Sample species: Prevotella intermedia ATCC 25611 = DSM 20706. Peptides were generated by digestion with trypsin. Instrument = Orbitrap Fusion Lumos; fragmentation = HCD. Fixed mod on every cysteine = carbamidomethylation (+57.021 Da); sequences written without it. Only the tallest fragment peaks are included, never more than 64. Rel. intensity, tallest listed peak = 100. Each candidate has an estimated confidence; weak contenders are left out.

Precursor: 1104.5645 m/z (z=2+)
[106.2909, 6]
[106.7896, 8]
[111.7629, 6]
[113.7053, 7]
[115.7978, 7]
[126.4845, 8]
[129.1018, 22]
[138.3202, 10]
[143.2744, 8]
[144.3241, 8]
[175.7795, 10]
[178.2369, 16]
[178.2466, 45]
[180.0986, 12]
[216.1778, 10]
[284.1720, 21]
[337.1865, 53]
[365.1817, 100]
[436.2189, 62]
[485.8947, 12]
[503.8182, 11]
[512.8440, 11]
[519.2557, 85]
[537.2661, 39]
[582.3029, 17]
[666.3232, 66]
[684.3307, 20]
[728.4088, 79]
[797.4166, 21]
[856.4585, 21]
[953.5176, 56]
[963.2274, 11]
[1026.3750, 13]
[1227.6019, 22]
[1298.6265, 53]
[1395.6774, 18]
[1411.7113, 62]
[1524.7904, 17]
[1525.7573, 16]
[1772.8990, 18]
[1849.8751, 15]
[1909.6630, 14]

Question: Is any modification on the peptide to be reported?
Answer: Yes. Reportable: cyclisation to pyroglutamate on the N-terminus.

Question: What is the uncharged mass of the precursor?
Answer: Take the m/z, subtract 1.00728, multiply what remains by 2, and you get 2207.114 Da.

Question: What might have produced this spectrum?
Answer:
1) [Gln->pyro-Glu]-QPGVATFILACNPGAPFSLHK | 99%

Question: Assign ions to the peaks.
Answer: 365.1817 is b4+ | 519.2557 is b6-H2O+ | 728.4088 is y6+ | 666.3232 is b7-H2O+ | 436.2189 is b5+ | 1411.7113 is y13+ | 953.5176 is y9+ | 1298.6265 is y12+ | 337.1865 is a4+ | 537.2661 is b6+ | 129.1018 is y1-H2O+ | 1227.6019 is y11+ | 284.1720 is y2+ | 797.4166 is b8+ | 856.4585 is y8+ | 684.3307 is b7+ | 1772.8990 is y16+ | 582.3029 is int(PFSLH) | 1524.7904 is y14+

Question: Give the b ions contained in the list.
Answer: b4, b5, b6, b7 and b8.

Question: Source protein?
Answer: BACON domain-containing protein (PIOMA14_I_1839, A0A0S3ULN6), residues 199 to 219; number of other genes with the same peptide: 13.